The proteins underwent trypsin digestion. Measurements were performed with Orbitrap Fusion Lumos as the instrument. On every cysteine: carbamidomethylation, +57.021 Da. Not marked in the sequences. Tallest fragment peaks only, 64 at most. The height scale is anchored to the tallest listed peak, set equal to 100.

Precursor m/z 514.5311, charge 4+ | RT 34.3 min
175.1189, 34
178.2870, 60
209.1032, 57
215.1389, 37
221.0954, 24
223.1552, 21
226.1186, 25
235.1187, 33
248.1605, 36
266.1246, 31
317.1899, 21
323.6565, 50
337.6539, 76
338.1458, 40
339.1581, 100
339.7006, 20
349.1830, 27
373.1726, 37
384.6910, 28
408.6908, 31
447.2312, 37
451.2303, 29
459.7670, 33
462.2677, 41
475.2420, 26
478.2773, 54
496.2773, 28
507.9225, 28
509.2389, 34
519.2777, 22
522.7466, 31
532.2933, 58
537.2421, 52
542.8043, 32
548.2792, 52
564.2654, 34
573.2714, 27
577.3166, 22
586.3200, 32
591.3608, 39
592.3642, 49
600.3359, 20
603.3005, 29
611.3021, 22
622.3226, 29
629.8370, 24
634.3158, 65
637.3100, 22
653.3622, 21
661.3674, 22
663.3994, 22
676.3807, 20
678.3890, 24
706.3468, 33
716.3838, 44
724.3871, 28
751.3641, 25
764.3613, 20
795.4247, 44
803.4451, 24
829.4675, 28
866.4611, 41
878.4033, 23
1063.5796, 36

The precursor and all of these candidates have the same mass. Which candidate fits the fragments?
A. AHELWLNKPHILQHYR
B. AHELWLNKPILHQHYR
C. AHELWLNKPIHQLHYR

A, that is, AHELWLNKPHILQHYR.

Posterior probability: 99%
Peak assignments: y1 175.1189 | y3 475.2420 | y4 603.3005 | y5 716.3838 | y6 829.4675 | y8 1063.5796 | y8^2 532.2933 | y10^2 653.3622 | b2 209.1032 | b3 338.1458 | b4 451.2303 | b4^2 226.1186 | b5 637.3100 | b11-H2O^2 661.3674